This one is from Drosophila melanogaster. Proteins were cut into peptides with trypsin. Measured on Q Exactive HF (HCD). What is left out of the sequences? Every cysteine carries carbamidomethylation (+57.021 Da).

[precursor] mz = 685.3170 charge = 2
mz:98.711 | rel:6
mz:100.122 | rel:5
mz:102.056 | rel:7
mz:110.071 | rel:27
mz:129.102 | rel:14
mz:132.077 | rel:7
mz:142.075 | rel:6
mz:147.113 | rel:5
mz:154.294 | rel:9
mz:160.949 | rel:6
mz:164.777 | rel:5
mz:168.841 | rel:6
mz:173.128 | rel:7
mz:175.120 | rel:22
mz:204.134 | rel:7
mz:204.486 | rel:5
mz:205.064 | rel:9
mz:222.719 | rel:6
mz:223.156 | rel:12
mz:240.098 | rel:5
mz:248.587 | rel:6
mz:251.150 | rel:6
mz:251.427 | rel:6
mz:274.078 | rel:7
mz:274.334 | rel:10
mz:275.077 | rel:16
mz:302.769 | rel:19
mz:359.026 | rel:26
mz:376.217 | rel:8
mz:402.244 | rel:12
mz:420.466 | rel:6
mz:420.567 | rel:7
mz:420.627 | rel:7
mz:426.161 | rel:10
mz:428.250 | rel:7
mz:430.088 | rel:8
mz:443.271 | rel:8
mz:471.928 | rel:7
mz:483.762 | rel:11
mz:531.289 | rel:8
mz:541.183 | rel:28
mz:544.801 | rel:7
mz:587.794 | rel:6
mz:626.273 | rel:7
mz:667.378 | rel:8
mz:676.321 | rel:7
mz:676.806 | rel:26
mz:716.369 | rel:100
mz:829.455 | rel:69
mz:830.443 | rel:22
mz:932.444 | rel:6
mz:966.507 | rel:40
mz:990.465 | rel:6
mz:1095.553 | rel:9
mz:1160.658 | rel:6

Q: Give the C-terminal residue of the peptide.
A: Arginine, written R.

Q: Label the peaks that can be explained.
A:
175.12: y1
402.24: y4
531.29: y5
716.37: y7
829.46: y8
966.51: y9
483.76: y9²⁺
1095.55: y10
275.08: b2
541.18: b4
676.32: precursor-H2O²⁺
676.81: precursor-NH3²⁺
223.16: int HL-CO
251.15: int HL
102.06: E immonium
110.07: H immonium

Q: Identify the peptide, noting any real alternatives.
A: NCEHLGQEGAVR (high, 99%)

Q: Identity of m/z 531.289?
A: It is y5 at m/z 531.289: the last 5 residues (EGAVR), charge 1+.